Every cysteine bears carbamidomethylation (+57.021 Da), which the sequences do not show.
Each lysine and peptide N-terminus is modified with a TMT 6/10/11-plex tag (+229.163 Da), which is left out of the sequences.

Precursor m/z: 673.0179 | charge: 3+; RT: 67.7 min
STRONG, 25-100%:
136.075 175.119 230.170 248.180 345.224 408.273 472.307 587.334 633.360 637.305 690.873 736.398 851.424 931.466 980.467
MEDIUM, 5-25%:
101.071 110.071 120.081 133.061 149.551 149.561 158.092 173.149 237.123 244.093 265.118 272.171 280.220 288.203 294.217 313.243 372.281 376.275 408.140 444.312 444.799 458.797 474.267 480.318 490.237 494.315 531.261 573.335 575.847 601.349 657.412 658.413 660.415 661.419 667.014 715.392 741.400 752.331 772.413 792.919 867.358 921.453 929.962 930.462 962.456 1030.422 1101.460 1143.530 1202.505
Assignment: KLDTAYDDFGNSGR [almost certain]
PTMs: only the fixed ones; Molecular formula: C82[13C]8H139N21[15N]2O29; Calculated monoisotopic mass: 2016.0318 Da; Mass error: +0.0 ppm; Bonds covered: 10 of 13; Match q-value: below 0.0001
What each peak is: intact tag (230.170), b3^2 (408.273), immonium Y (136.075), y6 (637.305), y1 (175.119), b8^2 (690.873), b7^2 (633.360), b5^2 (494.315), y11 (1202.505), y7 (752.331), y1-NH3 (158.092), b4^2 (458.797), immonium F (120.081), y9 (1030.422), b1^2 (294.217), y8 (867.358), y5 (490.237), precursor-H2O^3 (667.014), b10^2 (792.919), b6^2 (575.847), y10 (1101.460)

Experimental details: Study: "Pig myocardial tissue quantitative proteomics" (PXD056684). The biological material was derived from Sus scrofa domesticus. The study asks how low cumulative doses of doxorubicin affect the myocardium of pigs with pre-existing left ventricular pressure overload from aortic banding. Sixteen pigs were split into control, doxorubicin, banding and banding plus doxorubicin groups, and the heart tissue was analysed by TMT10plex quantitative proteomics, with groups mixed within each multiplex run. Conditions of this sample: strain: Large White; material: myocardial tissue. Digestion was done with trypsin. Note that the data were acquired on Orbitrap Fusion with HCD fragmentation.